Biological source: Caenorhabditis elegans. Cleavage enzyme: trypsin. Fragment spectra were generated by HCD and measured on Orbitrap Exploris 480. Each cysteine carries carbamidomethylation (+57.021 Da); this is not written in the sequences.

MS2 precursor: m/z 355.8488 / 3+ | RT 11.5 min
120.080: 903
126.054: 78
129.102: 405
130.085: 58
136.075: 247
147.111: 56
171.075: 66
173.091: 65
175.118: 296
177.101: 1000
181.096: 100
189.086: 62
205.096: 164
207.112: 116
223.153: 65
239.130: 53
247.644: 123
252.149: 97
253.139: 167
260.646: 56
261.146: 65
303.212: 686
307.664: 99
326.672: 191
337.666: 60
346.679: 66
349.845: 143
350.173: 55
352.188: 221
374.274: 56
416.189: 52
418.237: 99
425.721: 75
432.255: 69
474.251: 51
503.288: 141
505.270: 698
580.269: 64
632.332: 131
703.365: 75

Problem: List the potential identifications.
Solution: QSFAEAEKR 0.99

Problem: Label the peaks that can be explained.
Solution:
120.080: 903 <imm F>
126.054: 78 <?>
129.102: 405 <?>
130.085: 58 <?>
136.075: 247 <?>
147.111: 56 <?>
171.075: 66 <?>
173.091: 65 <?>
175.118: 296 <y1>
177.101: 1000 <?>
181.096: 100 <?>
189.086: 62 <?>
205.096: 164 <?>
207.112: 116 <?>
223.153: 65 <?>
239.130: 53 <?>
247.644: 123 <?>
252.149: 97 <y4++>
253.139: 167 <?>
260.646: 56 <?>
261.146: 65 <?>
303.212: 686 <y2>
307.664: 99 <y5-H2O++>
326.672: 191 <?>
337.666: 60 <?>
346.679: 66 <?>
349.845: 143 <prec-H2O+++>
350.173: 55 <prec-NH3+++>
352.188: 221 <y6++>
374.274: 56 <?>
416.189: 52 <b4-H2O>
418.237: 99 <?>
425.721: 75 <y7++>
432.255: 69 <y3>
474.251: 51 <?>
503.288: 141 <y4>
505.270: 698 <?>
580.269: 64 <?>
632.332: 131 <y5>
703.365: 75 <y6>